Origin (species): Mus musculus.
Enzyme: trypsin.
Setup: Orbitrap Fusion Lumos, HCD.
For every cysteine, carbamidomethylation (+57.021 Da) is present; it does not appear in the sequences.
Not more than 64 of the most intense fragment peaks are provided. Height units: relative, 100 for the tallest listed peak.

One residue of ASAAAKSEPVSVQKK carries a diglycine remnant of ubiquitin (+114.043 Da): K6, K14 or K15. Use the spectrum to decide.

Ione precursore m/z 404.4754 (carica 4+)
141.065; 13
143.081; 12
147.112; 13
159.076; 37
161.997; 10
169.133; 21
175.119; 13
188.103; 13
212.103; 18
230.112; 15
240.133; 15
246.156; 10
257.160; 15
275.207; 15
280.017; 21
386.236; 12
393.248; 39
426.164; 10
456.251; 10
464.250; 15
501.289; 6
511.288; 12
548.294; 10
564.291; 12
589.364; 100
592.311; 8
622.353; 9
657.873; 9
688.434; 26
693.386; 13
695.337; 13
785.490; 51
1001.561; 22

Position of the modification: K6. Written out: ASAAAK(+114.04)SEPVSVQKK. When tested against y7²⁺ at 393.248, y5 at 589.364 and y7 at 785.490, the placement at K6 holds and the placement at K14 does not. A modification at K6 accounts for y7²⁺ at 393.248, y5 at 589.364 and y7 at 785.490, whereas one at K15 does not.

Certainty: very high, 99%
Assigned peaks: 141.065 [b2-H2O], 143.081 [int. AA], 147.112 [y1], 159.076 [b2], 212.103 [b3-H2O], 230.112 [b3], 257.160 [int. QK], 275.207 [y2], 386.236 [y3-NH3], 393.248 [y7²⁺], 501.289 [y9²⁺], 511.288 [int. PVSVQ], 589.364 [y5], 622.353 [y10²⁺], 657.873 [y11²⁺], 688.434 [y6], 693.386 [y12²⁺], 785.490 [y7], 1001.561 [y9]